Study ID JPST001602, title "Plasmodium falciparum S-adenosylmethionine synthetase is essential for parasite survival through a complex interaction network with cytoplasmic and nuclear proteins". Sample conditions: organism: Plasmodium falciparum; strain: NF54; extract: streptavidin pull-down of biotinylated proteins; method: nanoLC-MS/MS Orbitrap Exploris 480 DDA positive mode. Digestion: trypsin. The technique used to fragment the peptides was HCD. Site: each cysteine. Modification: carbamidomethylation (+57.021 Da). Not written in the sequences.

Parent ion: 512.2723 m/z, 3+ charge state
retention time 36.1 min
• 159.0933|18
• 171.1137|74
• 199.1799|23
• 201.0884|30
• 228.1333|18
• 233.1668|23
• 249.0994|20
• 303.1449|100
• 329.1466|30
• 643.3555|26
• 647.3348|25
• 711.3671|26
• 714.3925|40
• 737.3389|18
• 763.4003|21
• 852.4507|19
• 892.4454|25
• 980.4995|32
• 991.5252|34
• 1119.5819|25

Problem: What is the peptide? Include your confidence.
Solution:
1. LGAAEIEHALVQHF - 99%

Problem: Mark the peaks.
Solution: 303.1449 = y2+, 643.3555 = y5+, 714.3925 = y6+, 980.4995 = y8+, 647.3348 = y11++, 711.3671 = y13++, 171.1137 = b2+, 892.4454 = b9+, 201.0884 = int AE, 228.1333 = int VQ, 329.1466 = int GAAE

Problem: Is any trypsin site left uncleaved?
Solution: None were missed.

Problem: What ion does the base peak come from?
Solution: m/z 303.1449 is y2+: the last 2 residues (HF), charge 1+.

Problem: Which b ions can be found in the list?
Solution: b2 and b9.

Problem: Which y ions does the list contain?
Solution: y2, y5, y6, y8, y11 and y13.